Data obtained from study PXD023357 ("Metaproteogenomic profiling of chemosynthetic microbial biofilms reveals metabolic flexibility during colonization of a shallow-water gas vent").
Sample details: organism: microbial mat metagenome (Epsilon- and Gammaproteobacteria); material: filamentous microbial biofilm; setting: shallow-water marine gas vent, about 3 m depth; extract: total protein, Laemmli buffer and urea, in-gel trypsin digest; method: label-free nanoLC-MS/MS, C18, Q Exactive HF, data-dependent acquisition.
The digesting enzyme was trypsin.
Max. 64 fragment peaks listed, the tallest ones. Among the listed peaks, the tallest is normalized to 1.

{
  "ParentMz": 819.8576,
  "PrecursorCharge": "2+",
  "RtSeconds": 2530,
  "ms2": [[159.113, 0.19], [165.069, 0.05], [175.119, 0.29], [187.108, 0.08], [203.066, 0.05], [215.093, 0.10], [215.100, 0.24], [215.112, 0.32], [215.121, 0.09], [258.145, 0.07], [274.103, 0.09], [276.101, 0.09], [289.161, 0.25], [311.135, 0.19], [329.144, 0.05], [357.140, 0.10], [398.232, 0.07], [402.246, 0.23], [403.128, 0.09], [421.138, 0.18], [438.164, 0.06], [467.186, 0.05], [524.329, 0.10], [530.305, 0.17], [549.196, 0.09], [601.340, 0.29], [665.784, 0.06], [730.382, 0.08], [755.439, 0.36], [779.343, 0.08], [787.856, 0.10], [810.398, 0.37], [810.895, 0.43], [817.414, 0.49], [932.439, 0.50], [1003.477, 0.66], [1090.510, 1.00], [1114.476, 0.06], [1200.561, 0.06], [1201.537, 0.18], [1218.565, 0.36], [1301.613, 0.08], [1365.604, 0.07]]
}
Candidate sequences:
  SN(+0.98)AM(+15.99)QSADSEAQINR	confident, 98%
Modified residues: deamidation on N2 and oxidation on M4
Explained intensity: 68%
Bonds covered: 13 of 14
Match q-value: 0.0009
Precursor neutral mass: 1637.701 Da
Order taken from the database: S1-N2
Peak annotations: y(10) (1090.51), y(9) (1003.48), y(8) (932.44), y(7) (817.41), y(11) (1218.57), y(5) (601.34), y(1) (175.12), y(2) (289.16), y(3) (402.25), internal-EAQ-H2O (311.14), b(4) (421.14), y(11)-NH3 (1201.54), y(4) (530.31), b(4)-CH4SO (357.14), parent-CH4SO²⁺ (787.86), b(5) (549.20), b(3) (274.10), b(4)-H2O (403.13), internal-M(+15.99)Q (276.10), y(6) (730.38), y(12)-CH4SO (1301.61), y(12) (1365.60), y(11)-H2O (1200.56), internal-EAQ (329.14), b(2) (203.07)